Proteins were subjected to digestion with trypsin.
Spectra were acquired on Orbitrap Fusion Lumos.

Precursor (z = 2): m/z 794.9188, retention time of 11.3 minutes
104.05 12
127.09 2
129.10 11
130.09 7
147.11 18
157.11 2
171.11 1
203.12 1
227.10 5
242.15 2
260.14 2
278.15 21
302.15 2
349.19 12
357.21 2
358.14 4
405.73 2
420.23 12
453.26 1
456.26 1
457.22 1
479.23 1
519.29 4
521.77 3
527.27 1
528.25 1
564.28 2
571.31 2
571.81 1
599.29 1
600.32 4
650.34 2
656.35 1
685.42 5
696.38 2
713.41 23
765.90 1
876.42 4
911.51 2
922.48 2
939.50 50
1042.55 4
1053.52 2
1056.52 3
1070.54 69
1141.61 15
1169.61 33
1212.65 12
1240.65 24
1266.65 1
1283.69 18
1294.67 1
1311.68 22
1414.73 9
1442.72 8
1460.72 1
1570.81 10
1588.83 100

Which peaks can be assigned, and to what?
{"y1": 147.11, "y2": 278.15, "y3": 349.19, "y4": 420.23, "y5": 519.29, "y6": 650.34, "y8": 876.42, "b4": 453.26, "b5": 600.32, "b6": 713.41, "b7(2+)": 405.73, "b8": 939.50, "b9": 1070.54, "b10": 1169.61, "b11": 1240.65, "b12": 1311.68, "b12(2+)": 656.35, "b13": 1442.72, "y1-18": 129.10, "y1-17": 130.09, "y2-18": 260.14, "y13-18": 1414.73, "b6-17": 696.38, "b8-17": 922.48, "b9-17": 1053.52, "b9-17(2+)": 527.27, "b12-17": 1294.67, "a6": 685.42, "a8": 911.51, "a9": 1042.55, "a10": 1141.61, "a11": 1212.65, "a12": 1283.69, "precursor": 1588.83, "int(VA)": 171.11, "int(PE)": 227.10, "int(VAA)": 242.15, "int(MVA)": 302.15, "int(PEM)": 358.14, "int(PEMVA)": 528.25, "int(PEMVAA)": 599.29, "imm M": 104.05}

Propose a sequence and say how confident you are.
RPAQFLPEMVAAMK
Assignment confidence: 99%

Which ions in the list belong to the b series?
b4, b5, b6, b7, b8, b9, b10, b11, b12 and b13.

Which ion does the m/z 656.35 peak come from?
The peak at m/z 656.35 comes from b12(2+), that is, the first 12 residues (RPAQFLPEMVAA), charge 2+.